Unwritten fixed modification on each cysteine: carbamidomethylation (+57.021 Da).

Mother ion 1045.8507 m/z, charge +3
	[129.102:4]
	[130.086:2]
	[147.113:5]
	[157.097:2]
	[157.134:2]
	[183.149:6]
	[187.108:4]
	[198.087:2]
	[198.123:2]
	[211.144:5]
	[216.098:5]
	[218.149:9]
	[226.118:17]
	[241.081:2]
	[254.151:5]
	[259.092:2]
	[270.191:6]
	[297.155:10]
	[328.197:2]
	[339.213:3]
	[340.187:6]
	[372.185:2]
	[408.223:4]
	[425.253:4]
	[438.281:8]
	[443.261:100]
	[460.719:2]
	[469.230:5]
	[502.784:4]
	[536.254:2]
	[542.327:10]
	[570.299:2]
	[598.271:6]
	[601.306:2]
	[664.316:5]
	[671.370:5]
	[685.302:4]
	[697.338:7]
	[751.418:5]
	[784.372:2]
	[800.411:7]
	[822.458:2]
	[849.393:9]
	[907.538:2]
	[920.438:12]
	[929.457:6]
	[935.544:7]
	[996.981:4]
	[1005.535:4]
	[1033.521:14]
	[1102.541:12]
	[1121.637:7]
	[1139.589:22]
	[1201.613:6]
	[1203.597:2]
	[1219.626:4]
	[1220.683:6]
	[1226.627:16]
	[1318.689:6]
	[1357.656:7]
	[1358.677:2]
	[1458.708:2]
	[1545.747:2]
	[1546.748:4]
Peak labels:
mz,ion
129.102,y1-H2O
130.086,y1-NH3
147.113,y1
157.097,int. VG
183.149,int. PL-CO
187.108,int. SV
198.087,int. SQ-H2O
198.123,int. PQ-CO
211.144,int. PL
216.098,int. SQ
218.149,y2
226.118,int. PQ
241.081,int. EE-H2O
259.092,int. EE
270.191,b2
297.155,int. PQA
328.197,y3-H2O
339.213,b3-H3PO4
340.187,int. PLE
372.185,int. VGSQ
425.253,y4-H2O
438.281,b4-H3PO4
443.261,y4
460.719,b8 2+
469.230,int. PLEE
536.254,b4
542.327,y5
570.299,y10 2+
598.271,int. PLEEE
601.306,b11-H2O 2+
664.316,b5
671.370,y6
697.338,int. PLEEEV
751.418,b7-H3PO4
800.411,y7
822.458,b8-H3PO4
849.393,b7
920.438,b8
929.457,y8
935.544,b9-H3PO4
1033.521,b9
1102.541,b10-H2O
1121.637,b11-H3PO4
1139.589,y10
1201.613,b11-H2O
1219.626,b11
1226.627,y11
1318.689,b12
1357.656,y12
1358.677,b13-NH3
1458.708,y13
1545.747,y14
Match: RLS[Phospho]VQGQAISVVGSQSTMSPLEEEVPQAK
Match confidence: 0.99
Mods: phosphorylation on S3; Formula: C129H220N37O49PS; Calculated monoisotopic mass: 3134.5319 Da; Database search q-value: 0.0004; Protein match: Symplekin (Sympk, Q80X82); Location: 492-520; Organism: Mus musculus; Neutral mass: 3134.530 Da

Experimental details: The sample comes from Mus musculus. CD11b+ bone marrow cells lysed in 8 M urea with phosphatase inhibitors; 110 µg protein trypsin-digested; desalting and TiO2 phosphopeptide enrichment on AssayMAP Bravo; nanoLC (60 min gradient) on Q Exactive Plus, data-dependent top15. Sample details: material: CD11b+ myeloid bone marrow cells; genotype: Ptpn11 D61G heterozygous; time: 2 h; medium: serum-free medium; extract: TiO2-enriched phosphopeptides. Cleaved with trypsin.